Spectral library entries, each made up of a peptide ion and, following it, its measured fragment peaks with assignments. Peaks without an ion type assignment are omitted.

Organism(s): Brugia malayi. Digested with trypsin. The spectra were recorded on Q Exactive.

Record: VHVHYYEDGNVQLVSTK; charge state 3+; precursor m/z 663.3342
101.071:163[immonium Q]  102.055:112[immonium E]  110.071:578[immonium H]  116.071:94[y2-17^2]
129.102:317[y1-18]  130.086:130[y1-17]  136.075:999[immonium Y]  147.112:231[y1]
189.086:99[internal ST]  209.139:98[a2]  237.134:526[b2]  248.160:141[y2]
301.128:99[internal HY]  335.191:413[y3]  336.202:176[b3]  400.197:149[b6^2]
434.260:137[y4]  464.719:159[b7^2]  473.260:136[b4]  522.230:189[b8^2]
547.344:216[y5]  607.762:337[b10^2]  636.324:165[b5]  657.658:258[precursor-17^3]
658.374:91[y6-17]  675.401:302[y6]  774.468:135[y7]  799.387:88[b6]
1060.556:113[y10]  1100.470:92[b9]  1214.512:124[b10]
Conf.: confident

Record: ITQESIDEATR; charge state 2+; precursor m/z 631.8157
101.071:767[immonium Q]  102.055:235[immonium E]  158.092:299[y1-17]  175.118:674[y1]
187.143:502[a2]  197.128:250[b2-18]  212.102:362[internal TQ-18]  215.138:383[b2]
230.113:529[internal TQ]  240.097:188[internal QE-18]  245.076:272[internal DE]  258.107:278[internal QE]
259.139:227[y2-17]  276.166:177[y2]  325.186:257[b3-18]  347.203:335[y3]
458.234:179[y4-18]  476.243:749[y4]  515.742:736[y9-18^2]  524.748:354[y9^2]
575.270:336[y10^2]  591.271:869[y5]  622.806:299[precursor-18^2]  704.354:445[y6]
791.386:999[y7]  920.430:867[y8]  1031.461:242[y9-17]  1048.489:704[y9]
1149.531:251[y10]
Conf.: confident

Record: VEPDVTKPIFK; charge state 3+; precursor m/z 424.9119
102.055:372[immonium E]  120.081:726[immonium F]  129.102:971[y1-18]  130.086:304[y1-17]
147.113:435[y1]  183.149:294[internal PI-28]  185.092:270[internal PD-28]  201.123:999[a2]
211.143:226[internal PI]  213.087:634[internal PD]  229.118:436[b2]  230.149:130[internal TK]
294.180:321[y2]  312.155:113[internal PDV]  348.874:150[y9^3]  407.264:69[y3]
504.317:400[y4]  522.807:958[y9^2]  578.323:308[y10-18^2]  632.411:73[y5]
733.458:160[y6]  832.528:103[y7]  947.551:132[y8]
Conf.: confident